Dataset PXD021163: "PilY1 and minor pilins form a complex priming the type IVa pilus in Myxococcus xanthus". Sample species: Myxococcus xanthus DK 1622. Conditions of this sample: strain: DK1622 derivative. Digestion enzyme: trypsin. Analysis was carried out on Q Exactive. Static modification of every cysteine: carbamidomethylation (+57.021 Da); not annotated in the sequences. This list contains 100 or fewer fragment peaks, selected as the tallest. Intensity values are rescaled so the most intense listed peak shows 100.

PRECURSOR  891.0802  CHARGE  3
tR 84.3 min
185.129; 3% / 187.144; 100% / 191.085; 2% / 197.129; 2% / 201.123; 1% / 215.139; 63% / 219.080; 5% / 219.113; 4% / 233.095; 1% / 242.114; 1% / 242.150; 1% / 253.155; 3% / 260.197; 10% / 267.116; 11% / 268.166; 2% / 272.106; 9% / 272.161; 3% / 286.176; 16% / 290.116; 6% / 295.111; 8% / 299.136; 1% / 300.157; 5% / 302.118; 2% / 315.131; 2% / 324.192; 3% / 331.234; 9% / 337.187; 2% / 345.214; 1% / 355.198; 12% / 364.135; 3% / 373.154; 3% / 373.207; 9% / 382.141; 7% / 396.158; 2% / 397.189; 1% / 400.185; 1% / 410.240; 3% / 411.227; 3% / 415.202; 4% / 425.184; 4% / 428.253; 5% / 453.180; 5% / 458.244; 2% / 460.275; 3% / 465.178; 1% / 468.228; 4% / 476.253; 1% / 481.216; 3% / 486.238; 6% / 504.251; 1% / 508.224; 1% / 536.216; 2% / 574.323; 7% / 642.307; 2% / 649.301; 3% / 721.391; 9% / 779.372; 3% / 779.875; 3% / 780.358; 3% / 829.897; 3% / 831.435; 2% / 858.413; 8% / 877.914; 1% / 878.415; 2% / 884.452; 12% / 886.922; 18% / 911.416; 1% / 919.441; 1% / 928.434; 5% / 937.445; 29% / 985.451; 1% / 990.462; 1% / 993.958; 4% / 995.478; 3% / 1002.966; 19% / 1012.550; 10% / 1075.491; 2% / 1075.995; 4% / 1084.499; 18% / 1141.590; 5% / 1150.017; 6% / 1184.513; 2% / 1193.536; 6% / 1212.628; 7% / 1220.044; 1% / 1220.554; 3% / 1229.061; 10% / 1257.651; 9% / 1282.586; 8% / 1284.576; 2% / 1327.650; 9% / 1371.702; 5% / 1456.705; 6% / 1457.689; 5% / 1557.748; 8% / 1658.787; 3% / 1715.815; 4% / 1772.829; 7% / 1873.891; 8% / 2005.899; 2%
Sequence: TLASMYMTGGTTEDAEKYFNEALK (confidence 99%)
Modified residues: none | Molecular formula: C116H179N27O41S2 | Theoretical neutral mass: 2670.2193 Da | Explained intensity: 84% | Protein match: Tetratricopeptide repeat protein (MXAN_4208, Q1D4P0) | Residues: 106-129
What each peak is:
  185.129 int LA
  187.144 a2
  191.085 int SM-CO
  197.129 b2-H2O
  215.139 b2
  219.080 int SM
  233.095 int MT
  260.197 y2
  267.116 int MY-CO
  268.166 b3-H2O
  272.106 int ASM-H2O
  272.161 int LAS
  286.176 b3
  290.116 int ASM
  295.111 int MY
  315.131 int NEA
  331.234 y3
  345.214 a4
  355.198 b4-H2O
  364.135 int SMY-H2O
  373.207 b4
  382.141 int SMY
  396.158 int YMT
  425.184 int YFN
  453.180 int ASMY
  460.275 y4
  476.253 a5
  486.238 b5-H2O
  504.251 b5
  574.323 y5
  649.301 b6-H2O
  721.391 y6
  779.372 y13++
  779.875 y13++ 13C
  829.897 y14++
  858.413 y15++
  877.914 y16-H2O++
  878.415 y16-NH3++
  884.452 y7
  886.922 y16++
  928.434 y17-H2O++
  937.445 y17++
  993.958 y18-H2O++
  1002.966 y18++
  1012.550 y8
  1075.491 y19-H2O++
  1075.995 y19-NH3++
  1084.499 y19++
  1141.590 y9
  1150.017 y20++
  1184.513 y21-H2O++
  1193.536 y21++
  1212.628 y10
  1220.044 y22-H2O++
  1220.554 y22-NH3++
  1229.061 y22++
  1327.650 y11
  1456.705 y12
  1557.748 y13
  1658.787 y14
  1715.815 y15
  1772.829 y16
  1873.891 y17